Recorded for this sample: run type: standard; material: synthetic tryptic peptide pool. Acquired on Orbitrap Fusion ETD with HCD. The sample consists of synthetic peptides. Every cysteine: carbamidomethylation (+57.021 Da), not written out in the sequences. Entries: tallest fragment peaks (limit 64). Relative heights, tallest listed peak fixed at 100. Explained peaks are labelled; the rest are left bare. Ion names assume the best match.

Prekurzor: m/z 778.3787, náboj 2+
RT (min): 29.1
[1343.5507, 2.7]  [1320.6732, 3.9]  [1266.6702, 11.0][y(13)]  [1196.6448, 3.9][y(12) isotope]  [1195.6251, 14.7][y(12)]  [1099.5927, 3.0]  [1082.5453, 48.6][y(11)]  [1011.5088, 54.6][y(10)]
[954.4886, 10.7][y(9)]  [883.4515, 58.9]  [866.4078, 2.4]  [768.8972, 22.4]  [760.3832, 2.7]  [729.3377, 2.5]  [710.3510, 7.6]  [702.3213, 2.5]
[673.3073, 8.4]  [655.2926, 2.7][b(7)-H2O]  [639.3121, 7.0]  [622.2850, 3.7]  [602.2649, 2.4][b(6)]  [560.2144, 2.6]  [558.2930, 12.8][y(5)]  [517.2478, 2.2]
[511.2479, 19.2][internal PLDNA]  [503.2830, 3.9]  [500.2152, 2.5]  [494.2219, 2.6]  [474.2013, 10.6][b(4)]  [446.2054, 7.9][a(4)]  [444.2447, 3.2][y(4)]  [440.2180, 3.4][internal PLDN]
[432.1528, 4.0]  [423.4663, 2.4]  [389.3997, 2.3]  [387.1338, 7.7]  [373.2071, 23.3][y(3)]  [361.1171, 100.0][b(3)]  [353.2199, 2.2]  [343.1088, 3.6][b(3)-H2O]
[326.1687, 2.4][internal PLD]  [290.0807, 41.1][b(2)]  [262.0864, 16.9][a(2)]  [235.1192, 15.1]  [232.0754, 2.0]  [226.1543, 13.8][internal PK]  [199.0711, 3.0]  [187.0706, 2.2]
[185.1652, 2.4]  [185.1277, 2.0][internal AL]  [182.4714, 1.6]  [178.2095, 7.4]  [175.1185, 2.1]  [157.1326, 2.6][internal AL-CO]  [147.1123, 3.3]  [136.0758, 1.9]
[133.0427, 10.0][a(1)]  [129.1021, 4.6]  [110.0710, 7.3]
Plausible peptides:
  CEALAGAPLDNAPKE [very high]
PTMs: only the fixed ones; Calculated mass: 1554.7348 Da; Precursor mass error: +5.2 ppm; Intensity explained: 66%; Backbone bonds with an ion: 8 of 14; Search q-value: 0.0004; Cleavage: one end was not made by the enzyme; Residues the ladder does not order: C1-E2, A7-D10, P13-E15